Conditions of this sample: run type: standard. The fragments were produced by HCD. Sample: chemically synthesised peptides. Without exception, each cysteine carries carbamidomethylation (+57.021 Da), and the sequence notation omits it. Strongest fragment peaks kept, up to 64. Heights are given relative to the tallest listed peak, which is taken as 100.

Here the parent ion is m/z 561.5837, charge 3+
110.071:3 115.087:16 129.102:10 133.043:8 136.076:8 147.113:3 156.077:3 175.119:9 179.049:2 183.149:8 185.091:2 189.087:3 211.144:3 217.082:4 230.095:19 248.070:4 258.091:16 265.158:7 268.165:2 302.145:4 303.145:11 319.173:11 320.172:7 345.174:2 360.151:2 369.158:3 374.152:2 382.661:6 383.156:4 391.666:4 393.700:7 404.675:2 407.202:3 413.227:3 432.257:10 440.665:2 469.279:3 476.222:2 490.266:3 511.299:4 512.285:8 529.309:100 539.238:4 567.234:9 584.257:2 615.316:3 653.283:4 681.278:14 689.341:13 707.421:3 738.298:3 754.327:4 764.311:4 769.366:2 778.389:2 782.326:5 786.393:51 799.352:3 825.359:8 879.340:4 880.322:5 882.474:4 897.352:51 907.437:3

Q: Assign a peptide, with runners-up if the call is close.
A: YRSCNTDPCPLGSR
Reliability: 99%

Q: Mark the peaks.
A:
immonium C(cam)	133.043
immonium Y	136.076
y1	175.119
internal-PL-CO	183.149
internal-TD-CO	189.087
internal-PL	211.144
internal-TD	217.082
internal-PC-CO	230.095
internal-SC	248.070
internal-PC	258.091
y5²⁺	265.158
internal-PLG	268.165
y3-NH3	302.145
b2-NH3	303.145
y3	319.173
b2	320.172
y6²⁺	345.174
b6-H2O²⁺	382.661
b6-NH3²⁺	383.156
b6²⁺	391.666
y7²⁺	393.700
b3	407.202
y4	432.257
b7-NH3²⁺	440.665
y5-H2O	511.299
y5-NH3	512.285
y5	529.309
a4	539.238
b4	567.234
a5	653.283
b5	681.278
y6	689.341
a6	754.327
b6-H2O	764.311
y7-NH3	769.366
b6	782.326
y7	786.393
b7-H2O	879.340
b7-NH3	880.322
b7	897.352

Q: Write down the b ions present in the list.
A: b2, b3, b4, b5, b6 and b7.

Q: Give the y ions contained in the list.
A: y1, y3, y4, y5, y6 and y7.

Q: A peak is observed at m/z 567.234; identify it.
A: Assignment for m/z 567.234: b4, i.e. the first 4 residues (YRSC), charge 1+.

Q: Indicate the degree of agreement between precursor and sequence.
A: Taking 561.5840 as the calculated m/z, the error equals -0.5 ppm.